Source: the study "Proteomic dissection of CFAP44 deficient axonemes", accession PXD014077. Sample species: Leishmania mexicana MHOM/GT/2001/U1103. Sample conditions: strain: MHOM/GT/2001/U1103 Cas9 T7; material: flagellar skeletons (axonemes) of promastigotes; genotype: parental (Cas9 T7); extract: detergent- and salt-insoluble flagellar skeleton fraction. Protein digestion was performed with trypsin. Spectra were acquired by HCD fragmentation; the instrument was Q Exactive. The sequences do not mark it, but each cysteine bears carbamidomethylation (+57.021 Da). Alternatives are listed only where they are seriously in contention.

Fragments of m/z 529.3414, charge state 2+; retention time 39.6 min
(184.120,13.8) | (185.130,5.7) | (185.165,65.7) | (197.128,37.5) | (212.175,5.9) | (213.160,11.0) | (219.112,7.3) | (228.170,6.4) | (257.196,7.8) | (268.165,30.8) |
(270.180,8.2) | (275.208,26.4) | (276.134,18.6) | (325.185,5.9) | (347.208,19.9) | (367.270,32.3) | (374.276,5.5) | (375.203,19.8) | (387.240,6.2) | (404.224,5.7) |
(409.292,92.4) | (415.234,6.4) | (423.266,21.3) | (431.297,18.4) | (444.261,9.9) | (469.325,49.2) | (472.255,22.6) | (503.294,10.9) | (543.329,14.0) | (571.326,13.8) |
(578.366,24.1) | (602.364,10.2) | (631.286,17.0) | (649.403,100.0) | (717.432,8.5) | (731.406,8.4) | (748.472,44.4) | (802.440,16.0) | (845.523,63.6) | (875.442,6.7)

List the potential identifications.
- LVPVAFGVKK (prob. 0.99)

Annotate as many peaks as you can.
185.165 (a2), 197.128 (VP internal), 213.160 (b2), 219.112 (AF internal), 228.170 (VK internal), 257.196 (y2-H2O), 268.165 (PVA internal), 275.208 (y2), 276.134 (AFG internal), 374.276 (y3), 375.203 (VAFG internal), 415.234 (PVAF internal), 423.266 (y8^2), 431.297 (y4), 472.255 (PVAFG internal), 571.326 (PVAFGV internal), 578.366 (y5), 649.403 (y6), 748.472 (y7), 845.523 (y8)

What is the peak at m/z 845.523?
That's y8 at m/z 845.523, in other words the last 8 residues (PVAFGVKK), charge 1+.

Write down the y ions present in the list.
y2, y3, y4, y5, y6, y7 and y8.

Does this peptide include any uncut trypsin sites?
1: after K9.